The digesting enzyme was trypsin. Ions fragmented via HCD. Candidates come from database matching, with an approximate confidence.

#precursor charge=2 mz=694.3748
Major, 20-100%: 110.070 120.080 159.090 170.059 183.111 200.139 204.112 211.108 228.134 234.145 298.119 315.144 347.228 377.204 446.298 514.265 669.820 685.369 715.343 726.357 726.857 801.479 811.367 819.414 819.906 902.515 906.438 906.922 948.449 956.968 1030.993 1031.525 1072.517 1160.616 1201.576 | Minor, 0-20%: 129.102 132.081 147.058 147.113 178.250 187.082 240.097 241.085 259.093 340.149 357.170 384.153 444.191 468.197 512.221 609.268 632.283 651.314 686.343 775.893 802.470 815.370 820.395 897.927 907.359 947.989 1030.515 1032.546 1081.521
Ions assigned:
m/z 129.10: y1-H2O
m/z 147.11: y1
m/z 200.14: a2
m/z 211.11: b2-NH3
m/z 228.13: b2
m/z 234.15: y2
m/z 340.15: b3-NH3
m/z 347.23: y3
m/z 357.17: b3
m/z 446.30: y4
m/z 685.37: precursor-H2O^2
m/z 801.48: y8
m/z 811.37: b8-H2O
m/z 902.52: y9
m/z 1160.62: y11
Plausible peptides:
* QVEETGANIVLSK (high, 99%)
PTMs: none; Calculated monoisotopic mass: 1386.7355 Da; Cleavages seen: 8 of 12